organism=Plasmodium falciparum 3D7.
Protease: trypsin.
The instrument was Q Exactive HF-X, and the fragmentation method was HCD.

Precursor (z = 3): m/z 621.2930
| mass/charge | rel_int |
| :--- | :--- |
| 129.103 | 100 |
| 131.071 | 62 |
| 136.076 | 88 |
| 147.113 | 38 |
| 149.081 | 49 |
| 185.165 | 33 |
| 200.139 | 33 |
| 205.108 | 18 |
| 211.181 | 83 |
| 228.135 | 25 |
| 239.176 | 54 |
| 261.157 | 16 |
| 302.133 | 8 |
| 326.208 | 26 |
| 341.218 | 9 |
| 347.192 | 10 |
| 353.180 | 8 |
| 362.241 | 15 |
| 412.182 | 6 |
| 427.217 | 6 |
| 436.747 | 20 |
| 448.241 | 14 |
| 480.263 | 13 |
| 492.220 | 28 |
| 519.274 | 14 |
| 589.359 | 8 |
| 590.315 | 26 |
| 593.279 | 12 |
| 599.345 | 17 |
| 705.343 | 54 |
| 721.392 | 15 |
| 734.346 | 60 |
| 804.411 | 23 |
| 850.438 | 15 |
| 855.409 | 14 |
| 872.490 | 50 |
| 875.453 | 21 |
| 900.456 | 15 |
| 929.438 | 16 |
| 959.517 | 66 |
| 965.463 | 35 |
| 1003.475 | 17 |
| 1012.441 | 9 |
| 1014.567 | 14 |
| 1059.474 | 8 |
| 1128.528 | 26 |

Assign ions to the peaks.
[(129.10, "y1-H2O"), (136.08, "imm Y"), (147.11, "y1"), (302.13, "b5-H2O++"), (362.24, "y3"), (492.22, "b4"), (721.39, "y6"), (734.35, "b6"), (850.44, "y7"), (965.46, "y8"), (1012.44, "b8"), (1128.53, "y9")]

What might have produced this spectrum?
#1 RGYDEIYDEDMLSKK - confident

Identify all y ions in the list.
y1, y3, y6, y7, y8 and y9.